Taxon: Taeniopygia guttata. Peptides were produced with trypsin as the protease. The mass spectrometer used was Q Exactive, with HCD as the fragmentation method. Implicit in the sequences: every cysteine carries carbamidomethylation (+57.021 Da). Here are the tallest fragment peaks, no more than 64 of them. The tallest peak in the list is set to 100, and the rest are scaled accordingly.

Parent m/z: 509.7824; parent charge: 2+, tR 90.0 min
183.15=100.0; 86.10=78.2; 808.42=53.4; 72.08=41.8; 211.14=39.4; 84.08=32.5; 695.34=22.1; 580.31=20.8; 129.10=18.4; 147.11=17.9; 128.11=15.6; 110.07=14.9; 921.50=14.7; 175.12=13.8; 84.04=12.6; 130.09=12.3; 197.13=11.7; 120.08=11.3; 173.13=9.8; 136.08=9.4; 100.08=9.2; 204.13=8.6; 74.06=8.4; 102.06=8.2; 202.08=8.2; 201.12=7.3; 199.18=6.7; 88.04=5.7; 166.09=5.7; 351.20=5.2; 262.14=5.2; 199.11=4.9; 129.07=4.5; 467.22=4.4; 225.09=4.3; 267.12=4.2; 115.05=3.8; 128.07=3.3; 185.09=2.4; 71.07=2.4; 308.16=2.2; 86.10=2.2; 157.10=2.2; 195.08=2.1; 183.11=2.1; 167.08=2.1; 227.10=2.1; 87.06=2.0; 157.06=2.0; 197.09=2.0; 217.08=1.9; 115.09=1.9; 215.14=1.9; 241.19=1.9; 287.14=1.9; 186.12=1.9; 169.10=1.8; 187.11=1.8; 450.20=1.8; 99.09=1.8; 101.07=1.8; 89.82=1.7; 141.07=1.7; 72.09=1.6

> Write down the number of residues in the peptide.
8 residues.

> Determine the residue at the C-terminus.
Arginine [R].

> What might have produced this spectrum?
PIIDLYER [high]

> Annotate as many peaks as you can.
imm(E-H2O): 84.04
imm(L/I): 86.10
imm(D): 88.04
imm(E): 102.06
imm(Y): 136.08
y1: 175.12
a2: 183.15
b2: 211.14
y2-NH3: 287.14
y3-NH3: 450.20
y3: 467.22
y4: 580.31
y5: 695.34
y6: 808.42
y7: 921.50

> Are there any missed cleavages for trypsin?
No site was missed.

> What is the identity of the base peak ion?
The peak at m/z 183.15 is a2: the first 2 residues (PI), charge 1+, minus CO.